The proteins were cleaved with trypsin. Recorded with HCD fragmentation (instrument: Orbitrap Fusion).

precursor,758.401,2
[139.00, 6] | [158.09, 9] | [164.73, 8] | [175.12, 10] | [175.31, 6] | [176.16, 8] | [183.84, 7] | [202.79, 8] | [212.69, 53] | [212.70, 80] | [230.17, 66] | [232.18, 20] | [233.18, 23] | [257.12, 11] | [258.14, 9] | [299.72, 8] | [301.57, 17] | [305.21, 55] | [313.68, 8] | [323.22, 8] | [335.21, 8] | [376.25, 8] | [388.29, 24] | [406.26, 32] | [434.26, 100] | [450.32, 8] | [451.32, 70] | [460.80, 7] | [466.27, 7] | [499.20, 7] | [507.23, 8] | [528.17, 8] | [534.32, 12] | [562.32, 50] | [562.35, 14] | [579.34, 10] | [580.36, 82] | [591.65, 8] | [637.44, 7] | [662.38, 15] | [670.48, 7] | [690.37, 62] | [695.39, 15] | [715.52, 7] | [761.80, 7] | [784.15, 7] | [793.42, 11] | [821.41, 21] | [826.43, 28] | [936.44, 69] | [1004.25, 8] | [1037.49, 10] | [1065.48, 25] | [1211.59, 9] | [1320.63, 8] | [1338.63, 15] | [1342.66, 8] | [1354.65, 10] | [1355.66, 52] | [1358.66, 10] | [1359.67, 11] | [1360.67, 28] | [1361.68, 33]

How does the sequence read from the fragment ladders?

In neutral form, the 2+ precursor at m/z 758.401 has a mass of 1514.787 Da.

The y series is read from the C-terminus and starts from water plus a proton (19.018):
y1 451.32: +432.30 = K(+304.21)
y2 580.36: +129.04 = E
y3 695.39: +115.03 = D
y4 826.43: +131.04 = M
From the final y ion to the whole peptide (MH+): 689.36 = a gap, left open

b ions, from the N-terminus, starting at a proton (1.007):
b1 434.26: +433.25 = E with the terminal +304.21
b2 562.32: +128.06 = Q
b3 690.37: +128.05 = Q
b4 821.41: +131.04 = M
b5 936.44: +115.03 = D
b6 1065.48: +129.04 = E
Going from the last b ion to the whole peptide (MH+ minus water): 432.30 = K(+304.21)

Peptide matched to the spectrum: [TMTpro]-EQQMDEK[TMTpro], computed mass 1514.790 Da.

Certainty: 99%
Explained peaks: y1 (451.32), y2 (580.36), y3 (695.39), y4 (826.43), b1 (434.26), b2 (562.32), b3 (690.37), b4 (821.41), b5 (936.44), b6 (1065.48), y2-18 (562.35), a1 (406.26), a2 (534.32), a3 (662.38), a4 (793.42), a6 (1037.49), internal QQ (257.12), cleaved tag (305.21)